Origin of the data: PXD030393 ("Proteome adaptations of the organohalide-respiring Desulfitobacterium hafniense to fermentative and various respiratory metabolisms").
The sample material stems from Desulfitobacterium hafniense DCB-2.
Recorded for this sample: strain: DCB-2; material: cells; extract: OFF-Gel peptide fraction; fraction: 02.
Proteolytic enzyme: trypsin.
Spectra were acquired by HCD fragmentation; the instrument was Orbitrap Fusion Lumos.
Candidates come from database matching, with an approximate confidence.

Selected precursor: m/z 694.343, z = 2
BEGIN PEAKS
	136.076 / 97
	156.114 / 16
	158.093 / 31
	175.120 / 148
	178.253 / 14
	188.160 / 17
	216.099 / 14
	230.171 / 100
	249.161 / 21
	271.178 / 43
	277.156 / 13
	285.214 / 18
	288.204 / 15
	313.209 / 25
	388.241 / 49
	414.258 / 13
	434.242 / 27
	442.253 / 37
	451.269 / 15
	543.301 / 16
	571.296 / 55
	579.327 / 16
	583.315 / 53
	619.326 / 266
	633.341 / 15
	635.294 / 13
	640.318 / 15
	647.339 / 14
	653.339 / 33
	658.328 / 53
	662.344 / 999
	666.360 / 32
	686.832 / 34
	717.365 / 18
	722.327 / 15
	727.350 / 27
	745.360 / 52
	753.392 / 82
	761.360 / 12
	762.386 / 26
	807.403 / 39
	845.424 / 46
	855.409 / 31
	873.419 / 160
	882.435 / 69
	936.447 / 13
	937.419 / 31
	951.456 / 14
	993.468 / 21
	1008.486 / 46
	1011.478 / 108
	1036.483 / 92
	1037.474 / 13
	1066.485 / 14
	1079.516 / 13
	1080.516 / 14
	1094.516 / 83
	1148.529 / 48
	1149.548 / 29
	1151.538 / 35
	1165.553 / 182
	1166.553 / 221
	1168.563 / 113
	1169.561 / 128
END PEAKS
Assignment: (+229.16)-M(+15.99)EESSQYLR
Conf.: 0.99
PTMs: a TMT 6/10/11-plex tag on the N-terminus and oxidation on M1 | Molecular formula: C55[13C]4H95N14[15N]O21S | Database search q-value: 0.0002 | Protein: Glyoxylate/hydroxypyruvate reductase B (Dhaf_2820, B8FXC5) | Organism: Desulfitobacterium hafniense | Neutral mass: 1386.671 Da | Order not shown by the fragments: none
Peak identities:
136.076: Imm-Y
158.093: y_1-NH3
175.120: y_1
230.171: tag ion
271.178: y_2-NH3
288.204: y_2
434.242: y_3-NH3
442.253: b_2-CH4SO
451.269: y_3
571.296: b_3-CH4SO
579.327: y_4
635.294: b_3
658.328: b_4-CH4SO
662.344: prec-CH4SO^2
666.360: y_5
722.327: b_4
745.360: b_5-CH4SO
753.392: y_6
873.419: b_6-CH4SO
882.435: y_7
937.419: b_6
993.468: y_8-H2O
1011.478: y_8
1036.483: b_7-CH4SO